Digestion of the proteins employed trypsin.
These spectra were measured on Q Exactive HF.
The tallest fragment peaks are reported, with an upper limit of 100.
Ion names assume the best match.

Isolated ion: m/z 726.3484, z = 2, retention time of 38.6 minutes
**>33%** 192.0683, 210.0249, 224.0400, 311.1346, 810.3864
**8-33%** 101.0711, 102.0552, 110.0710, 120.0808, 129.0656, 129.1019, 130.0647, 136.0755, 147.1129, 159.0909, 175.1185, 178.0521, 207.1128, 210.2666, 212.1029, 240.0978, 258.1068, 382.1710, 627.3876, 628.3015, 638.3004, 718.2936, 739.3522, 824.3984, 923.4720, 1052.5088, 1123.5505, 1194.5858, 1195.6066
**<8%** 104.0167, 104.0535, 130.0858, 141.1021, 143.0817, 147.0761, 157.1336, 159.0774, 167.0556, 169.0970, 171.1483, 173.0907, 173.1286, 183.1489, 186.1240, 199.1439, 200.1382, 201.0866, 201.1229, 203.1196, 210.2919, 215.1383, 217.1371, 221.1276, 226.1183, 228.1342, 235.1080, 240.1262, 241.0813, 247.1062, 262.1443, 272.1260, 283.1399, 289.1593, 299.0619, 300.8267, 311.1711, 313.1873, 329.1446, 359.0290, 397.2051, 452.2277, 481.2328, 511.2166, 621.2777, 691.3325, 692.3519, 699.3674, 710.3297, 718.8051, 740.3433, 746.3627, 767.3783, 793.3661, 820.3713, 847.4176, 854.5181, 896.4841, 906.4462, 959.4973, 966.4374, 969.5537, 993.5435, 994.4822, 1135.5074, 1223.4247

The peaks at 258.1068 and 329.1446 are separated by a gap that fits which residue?
The gap is 71.0378, which matches alanine (A), residue mass 71.0371.

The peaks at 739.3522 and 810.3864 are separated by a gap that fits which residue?
For a gap of 71.0342, the match is alanine (A), with residue mass 71.0371.

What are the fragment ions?
175.1185 y1 | 289.1593 y2 | 452.2277 y3 | 638.3004 y4 | 739.3522 y5 | 810.3864 y6 | 923.4720 y7 | 1052.5088 y8 | 1123.5505 y9 | 1194.5858 y10 | 258.1068 b2 | 329.1446 b3 | 621.2777 y4-NH3 | 793.3661 y6-NH3 | 906.4462 y7-NH3 | 240.0978 b2-H2O | 241.0813 b2-NH3 | 311.1346 b3-H2O | 382.1710 b4-H2O | 511.2166 b5-H2O | 102.0552 a1 | 101.0711 immonium Q | 136.0755 immonium Y | 159.0909 immonium W

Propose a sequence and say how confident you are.
EQAAEIATWYNR
Posterior probability: 99%